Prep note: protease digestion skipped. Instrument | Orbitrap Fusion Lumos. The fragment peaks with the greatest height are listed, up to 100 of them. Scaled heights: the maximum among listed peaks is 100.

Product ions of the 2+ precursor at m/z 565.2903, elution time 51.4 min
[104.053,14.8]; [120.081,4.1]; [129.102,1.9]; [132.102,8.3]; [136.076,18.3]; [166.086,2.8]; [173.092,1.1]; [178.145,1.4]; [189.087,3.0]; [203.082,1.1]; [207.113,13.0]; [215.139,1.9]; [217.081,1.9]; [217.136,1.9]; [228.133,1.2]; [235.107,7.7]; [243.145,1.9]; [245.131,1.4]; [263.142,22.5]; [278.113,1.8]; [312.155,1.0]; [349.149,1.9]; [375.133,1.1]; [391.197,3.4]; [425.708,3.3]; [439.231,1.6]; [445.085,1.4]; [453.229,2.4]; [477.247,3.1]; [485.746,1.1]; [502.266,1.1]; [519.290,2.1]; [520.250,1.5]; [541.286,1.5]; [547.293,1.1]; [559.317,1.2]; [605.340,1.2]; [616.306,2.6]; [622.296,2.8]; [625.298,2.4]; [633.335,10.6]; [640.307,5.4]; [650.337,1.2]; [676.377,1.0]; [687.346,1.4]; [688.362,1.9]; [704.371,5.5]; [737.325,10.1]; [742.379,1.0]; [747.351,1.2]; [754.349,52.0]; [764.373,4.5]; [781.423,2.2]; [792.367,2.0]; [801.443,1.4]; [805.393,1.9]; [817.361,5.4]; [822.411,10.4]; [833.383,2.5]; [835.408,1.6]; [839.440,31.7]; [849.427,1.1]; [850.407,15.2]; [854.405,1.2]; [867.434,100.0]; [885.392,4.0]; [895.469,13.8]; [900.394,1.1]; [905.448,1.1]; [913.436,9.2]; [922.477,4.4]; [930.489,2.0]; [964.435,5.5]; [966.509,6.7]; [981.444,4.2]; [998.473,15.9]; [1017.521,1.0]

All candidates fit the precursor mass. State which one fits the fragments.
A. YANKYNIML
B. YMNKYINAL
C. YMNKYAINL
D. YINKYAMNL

YANKYNIML (A). Count the b and y ions that match: 12 for A, 3 for B, 3 for C and 5 for D.

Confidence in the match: 0.99
Assignments: 132.102 is y1 +L, 263.142 is y2 +M, 781.423 is y6, 895.469 is y7 +N, 966.509 is y8 +A, 235.107 is b2 +YA, 349.149 is b3 +N, 477.247 is b4 +K, 640.307 is b5 +Y, 754.349 is b6 +N, 867.434 is b7 +I, 998.473 is b8 +M, 245.131 is y2-H2O, 622.296 is b5-H2O, 737.325 is b6-NH3, 849.427 is b7-H2O, 850.407 is b7-NH3, 425.708 is b7-NH3^2, 981.444 is b8-NH3, 207.113 is a2, 839.440 is a7, 228.133 is int. NI, 243.145 is int. NK, 278.113 is int. YN, 391.197 is int. YNI, 519.290 is int. KYNI, 520.250 is int. NKYN, 104.053 is M immonium, 136.076 is Y immonium